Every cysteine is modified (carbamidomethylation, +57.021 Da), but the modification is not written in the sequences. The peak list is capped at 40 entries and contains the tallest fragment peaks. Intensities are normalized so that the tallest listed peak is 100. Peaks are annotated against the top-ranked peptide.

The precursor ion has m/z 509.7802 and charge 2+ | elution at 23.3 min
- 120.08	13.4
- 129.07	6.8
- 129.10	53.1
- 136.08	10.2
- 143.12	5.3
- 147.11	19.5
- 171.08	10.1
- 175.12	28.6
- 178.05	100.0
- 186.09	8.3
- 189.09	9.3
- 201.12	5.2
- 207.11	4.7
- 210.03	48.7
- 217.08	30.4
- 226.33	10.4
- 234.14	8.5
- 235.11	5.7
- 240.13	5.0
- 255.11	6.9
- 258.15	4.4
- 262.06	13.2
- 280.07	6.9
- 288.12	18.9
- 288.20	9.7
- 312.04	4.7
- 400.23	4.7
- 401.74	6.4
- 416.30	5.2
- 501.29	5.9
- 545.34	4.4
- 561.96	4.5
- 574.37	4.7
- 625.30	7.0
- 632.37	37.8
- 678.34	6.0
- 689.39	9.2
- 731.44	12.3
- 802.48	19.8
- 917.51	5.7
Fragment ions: y1 175.12; a2 189.09; b2 217.08; internal AVS-H2O 240.13; internal AVS 258.15; b3 288.12; y7++ 401.74; y3 416.30; y4 545.34; y5 632.37; y6 731.44; y7 802.48; y8 917.51
Candidate: TN(deam)AVSEIKR - 99%
Mods: deamidation on N2; Molecular formula: C42H75N13O16; Error: +0.4 ppm; Bond coverage: 7 of 8; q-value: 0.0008

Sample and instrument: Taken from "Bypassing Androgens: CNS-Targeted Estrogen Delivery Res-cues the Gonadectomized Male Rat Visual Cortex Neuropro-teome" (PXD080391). The analysed material came from Rattus norvegicus. Experimental condition: strain: Brown Norway; material: visual cortex. The protease used was trypsin. Instrument: Orbitrap Exploris 480.